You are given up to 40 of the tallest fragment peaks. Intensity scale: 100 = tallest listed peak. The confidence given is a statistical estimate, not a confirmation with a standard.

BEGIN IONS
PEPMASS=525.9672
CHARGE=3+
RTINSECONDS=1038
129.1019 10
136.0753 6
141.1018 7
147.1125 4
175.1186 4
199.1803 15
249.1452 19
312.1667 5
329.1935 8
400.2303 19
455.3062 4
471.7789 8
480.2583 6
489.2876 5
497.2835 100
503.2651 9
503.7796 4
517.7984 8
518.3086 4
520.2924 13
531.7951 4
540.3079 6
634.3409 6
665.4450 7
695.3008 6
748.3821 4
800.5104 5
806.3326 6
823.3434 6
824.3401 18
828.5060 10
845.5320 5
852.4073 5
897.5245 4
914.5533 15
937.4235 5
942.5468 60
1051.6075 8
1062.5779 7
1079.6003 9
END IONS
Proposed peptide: K[+57.0215]LRPLYNHPAGPR
Estimated confidence: 0.60
Runners-up: [+57.0215]-KLRPLYNHPAGPR - 0.05
Same sequence; the site is what is uncertain.
Fragment matches under the best match:
136.0753,imm(Y)
141.1018,b2-H2O^2
175.1186,y1
249.1452,y5^2
312.1667,y3-NH3
329.1935,y3
400.2303,y4
455.3062,b3
471.7789,b7^2
480.2583,y5-NH3
497.2835,y5
520.2924,parent-NH3^3
531.7951,b8-NH3^2
540.3079,b8^2
634.3409,y6
665.4450,b5
748.3821,y7
800.5104,a6
828.5060,b6
914.5533,a7
942.5468,b7
1051.6075,a8
1062.5779,b8-NH3
1079.6003,b8

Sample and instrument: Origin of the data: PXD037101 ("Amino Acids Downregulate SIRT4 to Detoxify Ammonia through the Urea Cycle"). The sample originates from Mus musculus. Cleaved with trypsin. Acquired on Orbitrap Fusion Lumos with HCD.